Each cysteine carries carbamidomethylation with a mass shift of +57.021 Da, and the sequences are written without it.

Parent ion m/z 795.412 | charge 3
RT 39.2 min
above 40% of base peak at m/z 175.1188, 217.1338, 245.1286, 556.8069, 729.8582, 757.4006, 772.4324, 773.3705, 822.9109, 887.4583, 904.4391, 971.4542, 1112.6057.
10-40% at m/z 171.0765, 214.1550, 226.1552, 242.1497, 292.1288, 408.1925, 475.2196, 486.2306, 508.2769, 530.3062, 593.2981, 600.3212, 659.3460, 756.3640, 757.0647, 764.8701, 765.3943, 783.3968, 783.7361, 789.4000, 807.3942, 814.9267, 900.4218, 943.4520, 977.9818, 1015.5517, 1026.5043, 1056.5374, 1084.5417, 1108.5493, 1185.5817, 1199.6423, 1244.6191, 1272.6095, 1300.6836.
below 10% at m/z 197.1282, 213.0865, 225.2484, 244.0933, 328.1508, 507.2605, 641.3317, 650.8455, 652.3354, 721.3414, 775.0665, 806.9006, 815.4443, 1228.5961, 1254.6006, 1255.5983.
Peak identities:
175.1188,y1
530.3062,y4
659.3460,y5
772.4324,y6
887.4583,y7
1015.5517,y8
508.2769,y8²⁺
1112.6057,y9
556.8069,y9²⁺
1199.6423,y10
600.3212,y10²⁺
1300.6836,y11
650.8455,y11²⁺
814.9267,y15²⁺
757.0647,y20³⁺
244.0933,b2
641.3317,b5
756.3640,b6
900.4218,b8
971.4542,b9
486.2306,b9²⁺
1084.5417,b10
1185.5817,b11
593.2981,b11²⁺
1272.6095,b12
806.9006,b15²⁺
1254.6006,b12-H2O
1255.5983,b12-NH3
1056.5374,a10
1244.6191,a12
789.4000,precursor-H2O³⁺
214.1550,LQ-CO internal
226.1552,PK internal
242.1497,LQ internal
757.4006,y20³⁺ 13C
Top candidate: DQQRLDSGAITSPKDLENLQR (confidence 0.99)
Modifications: none
Elemental formula: C98H166N32O37
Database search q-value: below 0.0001
Protein: C4-type zinc ribbon domain-containing protein (OGH68_10120, A0ABY6IJV6)
Position in protein: 82-102
Measured neutral mass: 2383.214 Da
Stretches of unproven order: Q3-L5, S7-G8, N18-Q20

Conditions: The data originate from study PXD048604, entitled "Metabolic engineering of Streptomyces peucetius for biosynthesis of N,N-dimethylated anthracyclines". This sample is of Streptomyces peucetius subsp. caesius origin. The digest was prepared with trypsin. Measured on Q Exactive HF (HCD).